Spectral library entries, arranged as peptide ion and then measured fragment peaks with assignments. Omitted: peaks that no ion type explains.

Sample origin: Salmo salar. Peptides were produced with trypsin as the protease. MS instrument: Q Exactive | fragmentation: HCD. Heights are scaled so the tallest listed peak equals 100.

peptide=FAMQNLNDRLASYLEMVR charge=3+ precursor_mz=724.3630
-----
175.119: 36.7 <y1>
191.118: 60.7 <a2>
219.112: 63.4 <b2>
243.110: 7.6 <internal QN>
260.105: 9.3 <internal MQ>
405.226: 17.2 <y3>
534.273: 12.9 <y4>
619.338: 57.2 <y10^2>
647.352: 16.4 <y5>
733.868: 30.4 <y12^2>
790.410: 33.4 <y13^2>
790.916: 40.4 <y13^2 M+1>
838.927: 9.0 <y14-NH3^2>
847.436: 63.3 <y14^2>
847.938: 100.0 <y14^2 M+1>
897.452: 17.7 <y7>
902.950: 40.4 <y15-NH3^2>
903.459: 55.6 <y15-NH3^2 M+1>
911.466: 55.1 <y15^2>
911.974: 74.9 <y15^2 M+1>
968.480: 43.5 <y8>
976.990: 80.5 <y16^2>
1003.991: 16.1 <y17-NH3^2>
1012.501: 52.5 <y17^2>
1081.564: 10.8 <y9>
-----
Estimated probability: 99%